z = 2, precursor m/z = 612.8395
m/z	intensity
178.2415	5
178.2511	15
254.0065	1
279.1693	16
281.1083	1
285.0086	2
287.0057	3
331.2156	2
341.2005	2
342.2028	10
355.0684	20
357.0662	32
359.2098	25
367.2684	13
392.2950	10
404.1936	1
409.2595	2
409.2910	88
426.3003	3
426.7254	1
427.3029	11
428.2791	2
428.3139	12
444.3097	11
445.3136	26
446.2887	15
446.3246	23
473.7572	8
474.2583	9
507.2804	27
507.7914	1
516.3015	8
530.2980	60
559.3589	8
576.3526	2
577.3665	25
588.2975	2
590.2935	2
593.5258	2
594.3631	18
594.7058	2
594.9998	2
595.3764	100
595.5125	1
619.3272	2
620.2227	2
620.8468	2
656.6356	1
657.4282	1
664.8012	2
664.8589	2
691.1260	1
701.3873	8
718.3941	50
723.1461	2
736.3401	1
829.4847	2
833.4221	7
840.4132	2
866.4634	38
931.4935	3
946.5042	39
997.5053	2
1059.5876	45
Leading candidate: KVMPYVDILF (secure)
Mods: none
Theoretical neutral mass: 1223.6624 Da
Bonds covered: 7 of 9
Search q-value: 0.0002
Protein: Adenosine kinase (ADK, P55263)
Order not fixed by the main ion series: K1-V2, P4-Y5
Peak assignments:
178.2415	5	none
178.2511	15	none
254.0065	1	none
279.1693	16	y2
281.1083	1	none
285.0086	2	none
287.0057	3	none
331.2156	2	a3
341.2005	2	b3-H2O
342.2028	10	internal DIL
355.0684	20	none
357.0662	32	none
359.2098	25	b3
367.2684	13	none
392.2950	10	none
404.1936	1	none
409.2595	2	none
409.2910	88	none
426.3003	3	none
426.7254	1	none
427.3029	11	none
428.2791	2	none
428.3139	12	none
444.3097	11	none
445.3136	26	none
446.2887	15	none
446.3246	23	none
473.7572	8	b8++
474.2583	9	b8++ isotope
507.2804	27	y4
507.7914	1	none
516.3015	8	none
530.2980	60	b9++
559.3589	8	none
576.3526	2	none
577.3665	25	none
588.2975	2	internal PYVDI
590.2935	2	none
593.5258	2	none
594.3631	18	none
594.7058	2	none
594.9998	2	none
595.3764	100	none
595.5125	1	none
619.3272	2	b5
620.2227	2	none
620.8468	2	none
656.6356	1	none
657.4282	1	none
664.8012	2	none
664.8589	2	none
691.1260	1	none
701.3873	8	internal PYVDIL
718.3941	50	b6
723.1461	2	none
736.3401	1	none
829.4847	2	none
833.4221	7	b7
840.4132	2	none
866.4634	38	y7
931.4935	3	none
946.5042	39	b8
997.5053	2	y8
1059.5876	45	b9

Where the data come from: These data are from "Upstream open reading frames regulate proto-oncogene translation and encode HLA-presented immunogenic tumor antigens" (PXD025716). Sample origin: Homo sapiens. HLA class I immunoaffinity purification with pan-HLA antibody W6/32 from CD34-enriched progenitor cells; peptides separated on 25 cm PepMap nano-LC column, 90 min gradient, Orbitrap Fusion Lumos, data-dependent top-speed CID, m/z 400–650. Conditions of this sample: material: CD34-enriched hematopoietic progenitor cells from mobilized blood; clinical group: benign (no hematological malignancy); extract: HLA class I peptides (W6/32 immunoaffinity); method: nano-LC-MS/MS, Orbitrap Fusion Lumos, CID, positive. Prep note: protease digestion skipped. The method of fragmentation was CID.